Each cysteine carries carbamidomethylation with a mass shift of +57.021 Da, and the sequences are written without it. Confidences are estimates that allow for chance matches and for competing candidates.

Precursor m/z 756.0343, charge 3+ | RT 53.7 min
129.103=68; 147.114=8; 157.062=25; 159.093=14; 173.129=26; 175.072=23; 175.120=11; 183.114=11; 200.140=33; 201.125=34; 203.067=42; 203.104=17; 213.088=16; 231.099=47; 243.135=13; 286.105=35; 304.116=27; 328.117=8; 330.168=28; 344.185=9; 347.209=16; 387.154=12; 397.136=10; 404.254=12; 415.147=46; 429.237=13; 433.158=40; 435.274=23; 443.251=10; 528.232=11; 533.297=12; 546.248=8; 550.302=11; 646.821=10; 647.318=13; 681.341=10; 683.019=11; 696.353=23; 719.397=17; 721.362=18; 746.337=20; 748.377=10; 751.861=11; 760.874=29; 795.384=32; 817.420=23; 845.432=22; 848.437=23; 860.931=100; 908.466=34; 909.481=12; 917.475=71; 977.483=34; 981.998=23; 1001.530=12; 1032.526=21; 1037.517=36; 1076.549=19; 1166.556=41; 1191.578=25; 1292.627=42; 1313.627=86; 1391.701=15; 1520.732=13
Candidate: SDTEISLEVTDVEESVEKEK (0.99)
Monoisotopic mass: 2265.0747 Da
Mass error: +2.8 ppm
Intensity explained: 70%
Bond coverage: 16 of 19
Organism: Homo sapiens
Precursor neutral mass: 2265.081 Da
Order taken from the database: S1-D2, S15-V16, K18-E19
Assignments:
129.10: y1-H2O
147.11: y1
173.13: int. IS-CO
175.07: a2
183.11: int. IS-H2O
201.13: int. IS
203.07: b2
203.10: int. TE-CO
213.09: int. TE-H2O
231.10: int. TE
243.14: int. EI
286.11: b3-H2O
304.12: b3
330.17: int. EIS
344.19: int. TEI
404.25: y3
415.15: b4-H2O
429.24: int. SLEV
433.16: b4
443.25: int. EISL
528.23: b5-H2O
533.30: y4
546.25: b5
646.82: y11++
647.32: y11++ M+1
696.35: y12++
719.40: y6
751.86: y13-H2O++
760.87: y13++
817.42: y14++
848.44: y7
860.93: y15++
908.47: y16-H2O++
917.48: y16++
977.48: y8
982.00: y17++
1032.53: y18++
1076.55: y9
1191.58: y10
1292.63: y11
1391.70: y12
1520.73: y13

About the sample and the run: The sample was prepared from Homo sapiens. Protein cleavage by trypsin. Precursors were fragmented using HCD.